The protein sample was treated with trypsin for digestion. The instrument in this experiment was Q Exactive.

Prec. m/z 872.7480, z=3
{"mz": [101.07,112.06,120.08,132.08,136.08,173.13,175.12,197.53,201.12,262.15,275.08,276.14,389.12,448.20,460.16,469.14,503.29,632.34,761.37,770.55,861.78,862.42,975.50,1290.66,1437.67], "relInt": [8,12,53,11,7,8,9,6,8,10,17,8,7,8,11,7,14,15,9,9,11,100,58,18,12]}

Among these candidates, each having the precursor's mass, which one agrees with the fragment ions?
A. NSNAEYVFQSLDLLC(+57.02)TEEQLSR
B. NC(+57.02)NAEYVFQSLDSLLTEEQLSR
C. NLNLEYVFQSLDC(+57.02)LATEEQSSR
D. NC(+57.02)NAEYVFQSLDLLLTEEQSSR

(B)

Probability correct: 99%
Ions assigned: 175.12 is y1 +R; 262.15 is y2 +S; 503.29 is y4 +QL; 632.34 is y5 +E; 761.37 is y6 +E; 862.42 is y7 +T; 975.50 is y8 +L; 1290.66 is y11 +DSL; 275.08 is b2 +NC(+57.02); 389.12 is b3 +N; 460.16 is b4 +A; 173.13 is internal-SL-CO; 201.12 is internal-SL; 276.14 is internal-FQ; 101.07 is immonium Q; 120.08 is immonium F; 136.08 is immonium Y